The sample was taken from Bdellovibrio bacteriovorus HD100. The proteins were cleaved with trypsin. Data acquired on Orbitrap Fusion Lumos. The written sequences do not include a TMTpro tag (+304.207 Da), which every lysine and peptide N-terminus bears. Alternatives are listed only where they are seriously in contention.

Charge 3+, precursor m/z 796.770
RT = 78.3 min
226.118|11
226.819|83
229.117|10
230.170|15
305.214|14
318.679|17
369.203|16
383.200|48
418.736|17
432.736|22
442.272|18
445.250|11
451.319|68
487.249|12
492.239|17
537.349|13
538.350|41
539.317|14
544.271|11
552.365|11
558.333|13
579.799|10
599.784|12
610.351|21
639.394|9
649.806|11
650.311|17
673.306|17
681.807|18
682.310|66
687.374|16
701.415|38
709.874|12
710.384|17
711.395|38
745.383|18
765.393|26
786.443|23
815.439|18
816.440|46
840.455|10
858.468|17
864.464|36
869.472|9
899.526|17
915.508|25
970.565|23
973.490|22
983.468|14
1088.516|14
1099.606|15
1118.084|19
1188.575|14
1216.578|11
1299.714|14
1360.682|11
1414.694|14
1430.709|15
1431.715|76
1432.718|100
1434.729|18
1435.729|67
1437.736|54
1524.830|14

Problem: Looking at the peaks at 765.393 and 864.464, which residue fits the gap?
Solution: The gap equals 99.071 and corresponds to valine (V), which has a residue mass of 99.068.

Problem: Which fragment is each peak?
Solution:
* 445.250 = y5
* 558.333 = y6 +L
* 687.374 = y7 +E
* 786.443 = y8 +V
* 899.526 = y9 +L
* 970.565 = y10 +A
* 1099.606 = y11 +E
* 1299.714 = y13 +SL
* 1524.830 = y15 +PQ
* 442.272 = b1 +H
* 318.679 = b3++ +HG
* 765.393 = b4 +E
* 383.200 = b4++
* 864.464 = b5 +V
* 432.736 = b5++
* 709.874 = b10++
* 745.383 = b11++ +A
* 579.799 = b8-H2O++
* 305.214 = whole tag

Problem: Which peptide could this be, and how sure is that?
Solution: HHGEVPQSLEALVELGGVGR (prob. 99%)
Looks chimeric with: FSATFDDQM(ox)LVDYSK, charge 3, m/z 797.74; its peaks: y1 451.319, y2 538.350, b2 539.317, b3 610.351, y3 701.415, b4 711.395, y4 816.440, b5 858.468, y5 915.508, b6 973.490, b7 1088.516, b8 1216.578